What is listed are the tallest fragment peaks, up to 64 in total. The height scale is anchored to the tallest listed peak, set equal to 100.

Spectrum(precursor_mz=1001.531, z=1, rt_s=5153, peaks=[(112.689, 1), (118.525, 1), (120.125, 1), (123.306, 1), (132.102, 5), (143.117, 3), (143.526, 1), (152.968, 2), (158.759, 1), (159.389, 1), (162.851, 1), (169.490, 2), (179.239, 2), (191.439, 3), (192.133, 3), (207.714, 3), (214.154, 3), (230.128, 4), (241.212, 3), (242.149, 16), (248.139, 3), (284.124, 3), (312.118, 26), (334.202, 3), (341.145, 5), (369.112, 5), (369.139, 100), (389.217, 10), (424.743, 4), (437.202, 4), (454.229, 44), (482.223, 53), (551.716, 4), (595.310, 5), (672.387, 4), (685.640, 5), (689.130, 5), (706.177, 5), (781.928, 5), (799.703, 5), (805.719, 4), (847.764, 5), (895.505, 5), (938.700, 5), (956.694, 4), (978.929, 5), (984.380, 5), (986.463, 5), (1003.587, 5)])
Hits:
1. [-17.0265]-QEAGLLQFL, probability 0.98
PTMs: cyclisation to pyroglutamate on the N-terminus
Molecular formula: C47H72N10O14
Calculated mass: 1000.5229 Da
Explained intensity: 68%
Species: Homo sapiens
Residues whose order the peaks leave open: Q1-A3, Q7-F8
Explained peaks: 132.102 y1, 214.154 int LQ-CO, 242.149 int LQ, 284.124 a3, 312.118 b3, 341.145 a4, 369.139 b4, 389.217 y3-H2O, 454.229 a5, 482.223 b5, 595.310 b6

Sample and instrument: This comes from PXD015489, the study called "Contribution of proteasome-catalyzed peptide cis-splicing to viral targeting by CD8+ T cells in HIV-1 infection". Taxon: Homo sapiens. Conditions of this sample: strain: C8166; material: T cell line cells; treatment: HIV-1 IIIB infection; extract: HLA class I-bound peptides (W6/32 immunoprecipitation). Digestion: none; peptides measured without protease treatment. The data come from Orbitrap Fusion Lumos.